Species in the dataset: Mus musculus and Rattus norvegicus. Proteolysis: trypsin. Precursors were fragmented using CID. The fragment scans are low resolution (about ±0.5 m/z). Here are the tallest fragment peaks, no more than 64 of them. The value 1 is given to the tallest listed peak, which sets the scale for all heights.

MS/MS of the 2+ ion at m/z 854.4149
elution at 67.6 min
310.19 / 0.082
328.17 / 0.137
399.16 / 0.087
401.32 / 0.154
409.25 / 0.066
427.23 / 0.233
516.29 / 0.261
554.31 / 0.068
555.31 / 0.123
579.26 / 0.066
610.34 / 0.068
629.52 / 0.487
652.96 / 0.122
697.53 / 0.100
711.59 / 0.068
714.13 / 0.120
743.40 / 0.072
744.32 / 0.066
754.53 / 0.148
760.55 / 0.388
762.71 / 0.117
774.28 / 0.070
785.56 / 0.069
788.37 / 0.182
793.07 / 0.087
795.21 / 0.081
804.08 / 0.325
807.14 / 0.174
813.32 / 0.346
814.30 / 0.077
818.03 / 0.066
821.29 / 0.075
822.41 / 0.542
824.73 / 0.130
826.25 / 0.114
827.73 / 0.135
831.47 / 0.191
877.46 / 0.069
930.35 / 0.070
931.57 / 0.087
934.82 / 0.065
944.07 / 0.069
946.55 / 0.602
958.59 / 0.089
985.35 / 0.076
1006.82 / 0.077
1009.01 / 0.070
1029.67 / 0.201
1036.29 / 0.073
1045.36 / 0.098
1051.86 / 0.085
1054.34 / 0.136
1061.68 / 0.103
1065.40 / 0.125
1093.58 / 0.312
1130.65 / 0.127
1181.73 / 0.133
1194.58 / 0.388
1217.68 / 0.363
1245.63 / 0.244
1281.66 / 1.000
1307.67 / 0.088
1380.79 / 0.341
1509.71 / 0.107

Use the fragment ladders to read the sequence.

The neutral mass calculated from the precursor m/z 854.4149 and charge 2+ is 1706.815 Da.

The y series is read from the C-terminus and starts from water plus a proton (19.018):
y(n) 401.32: +382.30 = a gap, not read here
y(n) 516.29: +114.97 = D
y(n) 629.52: +113.23 = L/I
y(n) 760.55: +131.03 = M
y(n) 831.47: +70.92 = A
y(n) 946.55: +115.08 = D
y(n) 1093.58: +147.03 = tentatively F, or M(+15.99)
y(n) 1194.58: +101.00 = T
y(n) 1281.66: +87.08 = S
y(n) 1380.79: +99.13 = V
y(n) 1509.71: +128.92 = E
From the last y ion to the intact peptide (MH+): 198.11 = a gap, perhaps P + T, or V + V

b ions: N-terminus first, starting mass one proton (1.007):
b(n) 328.17: +327.16 = a gap, not read here
b(n) 427.23: +99.06 = V
b(n) 877.46: +450.23 = a gap, not read here
b(n) 1307.67: +430.21 = a gap, not read here
Mass difference, last b ion to MH+ minus H2O: 382.14 = a gap, not read here

That gives (198.11 Da)EVST(147.03 Da)DAMLD(382.30 Da); these steps do not settle the rest. L is written for L/I.

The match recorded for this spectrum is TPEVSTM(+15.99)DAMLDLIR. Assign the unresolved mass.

198.11 = TP (calculated 198.100)
147.03 = M(+15.99) (calculated 147.035)
382.30 = LIR (calculated 382.269)
Its calculated mass is 1706.822 Da, and the precursor gives 1706.815.

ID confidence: almost certain
Peak labels: 310.19 = b3-H2O, 328.17 = b3, 399.16 = a4, 401.32 = y3, 409.25 = b4-H2O, 427.23 = b4, 516.29 = y4, 629.52 = y5, 743.40 = y6-NH3, 760.55 = y6, 804.08 = y14++, 831.47 = y7, 877.46 = b8, 930.35 = b9-H2O, 946.55 = y8, 1093.58 = y9, 1194.58 = y10, 1281.66 = y11, 1307.67 = b12, 1380.79 = y12, 1509.71 = y13